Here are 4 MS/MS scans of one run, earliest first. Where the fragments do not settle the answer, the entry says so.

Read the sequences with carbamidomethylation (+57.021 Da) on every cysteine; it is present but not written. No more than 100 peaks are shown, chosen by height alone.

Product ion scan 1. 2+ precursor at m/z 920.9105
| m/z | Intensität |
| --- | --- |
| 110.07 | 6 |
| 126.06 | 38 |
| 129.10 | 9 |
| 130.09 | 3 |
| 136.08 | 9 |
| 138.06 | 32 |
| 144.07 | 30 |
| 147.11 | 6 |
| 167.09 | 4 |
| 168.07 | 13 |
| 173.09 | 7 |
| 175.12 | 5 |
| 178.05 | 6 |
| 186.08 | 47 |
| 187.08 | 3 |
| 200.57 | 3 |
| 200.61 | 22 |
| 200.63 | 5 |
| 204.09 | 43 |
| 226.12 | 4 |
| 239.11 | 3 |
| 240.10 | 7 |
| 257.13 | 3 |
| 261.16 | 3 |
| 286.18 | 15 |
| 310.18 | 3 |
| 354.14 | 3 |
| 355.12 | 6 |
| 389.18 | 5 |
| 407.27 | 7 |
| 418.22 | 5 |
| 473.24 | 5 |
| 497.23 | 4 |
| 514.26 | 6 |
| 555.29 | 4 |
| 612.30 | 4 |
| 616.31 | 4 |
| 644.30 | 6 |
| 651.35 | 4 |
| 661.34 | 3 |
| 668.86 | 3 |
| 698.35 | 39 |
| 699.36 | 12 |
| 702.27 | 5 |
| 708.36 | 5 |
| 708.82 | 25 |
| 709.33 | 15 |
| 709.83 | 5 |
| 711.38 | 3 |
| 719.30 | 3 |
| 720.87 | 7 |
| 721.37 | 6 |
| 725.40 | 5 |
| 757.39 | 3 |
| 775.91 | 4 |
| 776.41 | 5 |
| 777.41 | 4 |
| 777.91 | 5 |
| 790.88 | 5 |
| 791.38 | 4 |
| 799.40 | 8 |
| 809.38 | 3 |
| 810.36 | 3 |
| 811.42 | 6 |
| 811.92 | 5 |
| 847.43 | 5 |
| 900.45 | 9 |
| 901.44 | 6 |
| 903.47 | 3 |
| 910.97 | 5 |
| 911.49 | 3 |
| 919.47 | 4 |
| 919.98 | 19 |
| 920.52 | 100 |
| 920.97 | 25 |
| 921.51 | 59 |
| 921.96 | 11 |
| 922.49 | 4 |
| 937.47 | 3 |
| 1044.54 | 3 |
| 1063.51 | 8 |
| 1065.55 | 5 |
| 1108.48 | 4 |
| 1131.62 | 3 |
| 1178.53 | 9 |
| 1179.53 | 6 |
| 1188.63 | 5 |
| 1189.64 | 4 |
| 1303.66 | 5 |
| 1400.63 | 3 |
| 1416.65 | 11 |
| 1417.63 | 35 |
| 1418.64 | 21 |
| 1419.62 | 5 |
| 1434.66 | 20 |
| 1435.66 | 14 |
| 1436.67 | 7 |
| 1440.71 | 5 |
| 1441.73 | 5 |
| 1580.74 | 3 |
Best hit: QQDYTTPQYYK and O-linked sugar of composition HexNAc2 (+406.159 Da), position not fixed by the fragments, probable, 90%
Measured neutral mass: 1839.806 Da
Marked peaks: y1-H2O 129.10; y1-NH3 130.09; immonium Y 136.08; HexNAc fragment 138.06; HexNAc fragment 144.07; y1 147.11; HexNAc-2H2O 168.07; HexNAc-H2O 186.08; HexNAc-H2O isotope 187.08; HexNAc 204.09; int(PQ) 226.12; b2-H2O 239.11; b2-NH3 240.10; b2 257.13; y2 310.18; b3-H2O 354.14; b3-NH3 355.12; int(PQY) 389.18; y3 473.24; y5 698.35; y5 isotope 699.36; b6-H2O 719.30; y6 799.40; y7 900.45; y8 1063.51; b9-NH3 1108.48; y9 1178.53; Y0 1434.66; Y0 isotope 1435.66; Y0 2nd isotope 1436.67

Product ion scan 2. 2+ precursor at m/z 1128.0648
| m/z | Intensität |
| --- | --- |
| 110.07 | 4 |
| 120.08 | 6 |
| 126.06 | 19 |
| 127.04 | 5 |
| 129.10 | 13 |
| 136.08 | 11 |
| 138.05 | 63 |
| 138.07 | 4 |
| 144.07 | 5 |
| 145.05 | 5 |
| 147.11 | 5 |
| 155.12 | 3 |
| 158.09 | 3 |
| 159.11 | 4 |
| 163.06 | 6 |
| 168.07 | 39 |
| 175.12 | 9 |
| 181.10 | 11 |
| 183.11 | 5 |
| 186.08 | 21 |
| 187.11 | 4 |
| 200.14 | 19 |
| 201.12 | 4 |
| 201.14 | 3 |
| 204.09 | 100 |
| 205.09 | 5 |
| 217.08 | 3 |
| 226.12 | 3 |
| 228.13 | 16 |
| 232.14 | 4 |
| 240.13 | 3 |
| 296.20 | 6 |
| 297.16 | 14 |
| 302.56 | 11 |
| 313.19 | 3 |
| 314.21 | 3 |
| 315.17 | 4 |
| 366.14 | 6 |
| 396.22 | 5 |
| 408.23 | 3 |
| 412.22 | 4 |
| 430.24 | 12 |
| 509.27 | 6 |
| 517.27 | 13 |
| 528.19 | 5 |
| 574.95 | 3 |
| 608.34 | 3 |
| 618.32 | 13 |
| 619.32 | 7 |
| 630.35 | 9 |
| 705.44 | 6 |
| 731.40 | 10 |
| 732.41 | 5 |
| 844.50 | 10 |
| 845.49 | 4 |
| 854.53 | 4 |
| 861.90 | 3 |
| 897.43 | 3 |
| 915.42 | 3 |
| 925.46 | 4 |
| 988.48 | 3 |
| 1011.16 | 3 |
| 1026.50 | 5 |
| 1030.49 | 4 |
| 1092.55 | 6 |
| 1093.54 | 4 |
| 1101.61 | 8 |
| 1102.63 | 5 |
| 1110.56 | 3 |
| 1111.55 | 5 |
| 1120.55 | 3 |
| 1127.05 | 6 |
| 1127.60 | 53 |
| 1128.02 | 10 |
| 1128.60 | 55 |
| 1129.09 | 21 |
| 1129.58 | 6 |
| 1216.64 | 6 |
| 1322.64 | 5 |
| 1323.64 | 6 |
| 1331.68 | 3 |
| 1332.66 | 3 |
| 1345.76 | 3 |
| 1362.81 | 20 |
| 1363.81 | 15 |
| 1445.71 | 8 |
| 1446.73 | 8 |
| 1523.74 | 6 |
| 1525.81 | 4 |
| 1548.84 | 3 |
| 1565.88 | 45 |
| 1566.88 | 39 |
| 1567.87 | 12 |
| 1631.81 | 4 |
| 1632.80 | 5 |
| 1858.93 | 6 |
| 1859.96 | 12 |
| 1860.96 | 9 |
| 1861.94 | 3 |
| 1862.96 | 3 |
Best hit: VTLLLTN[Glycan:HexNAc2Hex3]VTNFK, probable, 90%
Modified residues: an N-glycan of composition HexNAc2Hex3 on N7
Calculated monoisotopic mass: 2254.1091 Da
Mass error: +2.6 ppm
Explained intensity: 44%
Protein: Laminin subunit alpha (GEV33_008053, A0A8J6HHA1)
Position in protein: 2324-2335
Measured neutral mass: 2254.115 Da
Residues whose order the peaks leave open: V1-T2, T6-N7, N10-F11
Marked peaks: immonium F 120.08; y1-H2O 129.10; HexNAc fragment 138.05; HexNAc fragment 144.07; y1 147.11; HexNAc-2H2O 168.07; b2-H2O 183.11; HexNAc-H2O 186.08; b2 201.12; HexNAc 204.09; HexNAc isotope 205.09; b3-H2O 296.20; int(TNV-H2O) 297.16; b3 314.21; int(TNV) 315.17; HexHexNAc 366.14; y3 408.23; y7++ 412.22; y4 509.27; Hex2HexNAc 528.19; y5 608.34; b8 854.53; Y0 1362.81; Y0 isotope 1363.81; Y1 1565.88; Y1 isotope 1566.88

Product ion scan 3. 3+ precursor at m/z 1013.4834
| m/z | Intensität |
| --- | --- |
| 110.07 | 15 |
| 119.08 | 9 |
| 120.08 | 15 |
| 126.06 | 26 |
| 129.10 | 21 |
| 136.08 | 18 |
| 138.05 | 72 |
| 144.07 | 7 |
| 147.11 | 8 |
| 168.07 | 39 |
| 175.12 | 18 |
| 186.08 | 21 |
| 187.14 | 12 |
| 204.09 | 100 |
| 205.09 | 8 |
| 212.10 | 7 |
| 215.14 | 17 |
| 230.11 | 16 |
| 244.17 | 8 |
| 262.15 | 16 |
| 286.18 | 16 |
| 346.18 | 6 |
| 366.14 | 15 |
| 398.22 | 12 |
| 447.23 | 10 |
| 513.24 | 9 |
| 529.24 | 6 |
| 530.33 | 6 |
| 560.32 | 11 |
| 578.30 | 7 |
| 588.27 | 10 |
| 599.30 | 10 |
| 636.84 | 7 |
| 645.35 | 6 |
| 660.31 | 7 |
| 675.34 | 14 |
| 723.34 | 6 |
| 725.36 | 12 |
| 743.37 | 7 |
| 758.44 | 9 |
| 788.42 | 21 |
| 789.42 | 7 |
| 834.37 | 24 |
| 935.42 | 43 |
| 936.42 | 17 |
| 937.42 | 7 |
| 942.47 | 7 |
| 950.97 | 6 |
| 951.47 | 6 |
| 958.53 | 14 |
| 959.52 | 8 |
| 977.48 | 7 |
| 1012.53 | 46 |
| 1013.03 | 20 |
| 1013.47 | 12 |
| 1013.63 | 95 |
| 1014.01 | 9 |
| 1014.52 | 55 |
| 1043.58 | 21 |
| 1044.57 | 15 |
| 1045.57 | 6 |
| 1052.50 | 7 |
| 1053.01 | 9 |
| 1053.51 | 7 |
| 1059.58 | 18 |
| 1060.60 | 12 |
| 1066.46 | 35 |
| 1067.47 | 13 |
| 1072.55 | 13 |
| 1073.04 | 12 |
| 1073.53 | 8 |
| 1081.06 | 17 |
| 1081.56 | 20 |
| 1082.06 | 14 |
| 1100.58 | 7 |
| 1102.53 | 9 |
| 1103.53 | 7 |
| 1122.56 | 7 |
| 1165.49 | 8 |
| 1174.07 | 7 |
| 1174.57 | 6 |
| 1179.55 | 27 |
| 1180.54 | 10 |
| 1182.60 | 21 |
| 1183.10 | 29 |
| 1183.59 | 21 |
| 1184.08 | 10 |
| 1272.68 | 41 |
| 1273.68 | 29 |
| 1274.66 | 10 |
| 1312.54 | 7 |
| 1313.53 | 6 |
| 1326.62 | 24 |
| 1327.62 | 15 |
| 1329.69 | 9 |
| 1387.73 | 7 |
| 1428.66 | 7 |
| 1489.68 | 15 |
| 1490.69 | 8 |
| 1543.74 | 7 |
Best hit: FIHDFNTNITGIIDITGNR, glycosylated (about 876 Da of glycan, composition uncertain), taking the precursor as the M+1 isotope peak, probable, 90%
Measured neutral mass: 3037.428 Da
Marked peaks: immonium H 110.07; immonium F 120.08; HexNAc fragment 138.05; HexNAc fragment 144.07; HexNAc-2H2O 168.07; y1 175.12; HexNAc-H2O 186.08; HexNAc 204.09; HexNAc isotope 205.09; y3 346.18; HexHexNAc 366.14; b3 398.22; y4 447.23; b4 513.24; y5 560.32; b5 660.31; y6 675.34; y7 788.42; y17-NH3++ 942.47; y17++ 950.97; y17++ isotope 951.47; y9 958.53; y10 1059.58; Y0++ 1081.06; Y0++ isotope 1081.56; Y0++ 2nd isotope 1082.06; b9 1102.53; b9 isotope 1103.53; Y1++ 1182.60; Y1++ isotope 1183.10; Y1++ 2nd isotope 1183.59; y13 1387.73

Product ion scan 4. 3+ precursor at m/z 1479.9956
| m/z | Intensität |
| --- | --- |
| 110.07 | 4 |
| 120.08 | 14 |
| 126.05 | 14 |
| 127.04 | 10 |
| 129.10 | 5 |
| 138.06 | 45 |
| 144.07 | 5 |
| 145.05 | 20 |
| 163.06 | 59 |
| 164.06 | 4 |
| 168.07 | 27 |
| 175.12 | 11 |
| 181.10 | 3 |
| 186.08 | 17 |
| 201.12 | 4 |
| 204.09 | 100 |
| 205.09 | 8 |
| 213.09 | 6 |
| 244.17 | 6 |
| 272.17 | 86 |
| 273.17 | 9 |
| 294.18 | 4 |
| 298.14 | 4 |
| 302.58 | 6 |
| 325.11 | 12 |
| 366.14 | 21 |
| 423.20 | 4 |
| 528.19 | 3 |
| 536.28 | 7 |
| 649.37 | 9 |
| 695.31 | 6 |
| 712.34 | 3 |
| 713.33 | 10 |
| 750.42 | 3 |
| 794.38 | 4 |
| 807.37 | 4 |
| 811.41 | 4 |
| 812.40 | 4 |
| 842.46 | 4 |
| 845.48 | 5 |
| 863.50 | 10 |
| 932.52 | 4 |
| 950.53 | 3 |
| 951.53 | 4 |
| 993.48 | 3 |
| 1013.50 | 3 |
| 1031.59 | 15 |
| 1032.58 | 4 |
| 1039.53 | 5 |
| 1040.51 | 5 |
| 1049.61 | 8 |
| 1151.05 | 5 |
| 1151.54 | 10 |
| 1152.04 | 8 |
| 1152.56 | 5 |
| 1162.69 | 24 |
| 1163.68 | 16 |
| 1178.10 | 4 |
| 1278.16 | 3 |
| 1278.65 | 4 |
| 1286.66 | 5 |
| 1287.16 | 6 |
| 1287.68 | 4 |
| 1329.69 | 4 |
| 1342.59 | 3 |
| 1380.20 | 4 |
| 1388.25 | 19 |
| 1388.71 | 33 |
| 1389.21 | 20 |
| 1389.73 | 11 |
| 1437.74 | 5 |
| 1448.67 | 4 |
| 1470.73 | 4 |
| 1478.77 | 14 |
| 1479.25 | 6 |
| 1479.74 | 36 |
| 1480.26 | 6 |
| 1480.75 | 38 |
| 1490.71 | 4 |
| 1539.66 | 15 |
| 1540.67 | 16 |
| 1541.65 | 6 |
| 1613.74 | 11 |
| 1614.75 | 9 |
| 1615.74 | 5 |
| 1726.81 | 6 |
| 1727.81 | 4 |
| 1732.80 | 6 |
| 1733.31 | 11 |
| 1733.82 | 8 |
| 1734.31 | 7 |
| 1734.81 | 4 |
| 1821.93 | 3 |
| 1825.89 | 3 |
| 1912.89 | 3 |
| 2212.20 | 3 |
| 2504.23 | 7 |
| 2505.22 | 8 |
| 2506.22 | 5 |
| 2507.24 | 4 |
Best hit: unknown
Measured neutral mass: 4436.965 Da

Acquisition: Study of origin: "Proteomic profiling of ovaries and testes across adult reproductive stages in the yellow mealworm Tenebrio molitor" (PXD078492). The sample comes from Tenebrio molitor. Recorded for this sample: material: ovary; time: 1 days post-eclosion. The enzyme used for digestion was trypsin. MS instrument: Q Exactive HF | fragmentation: HCD.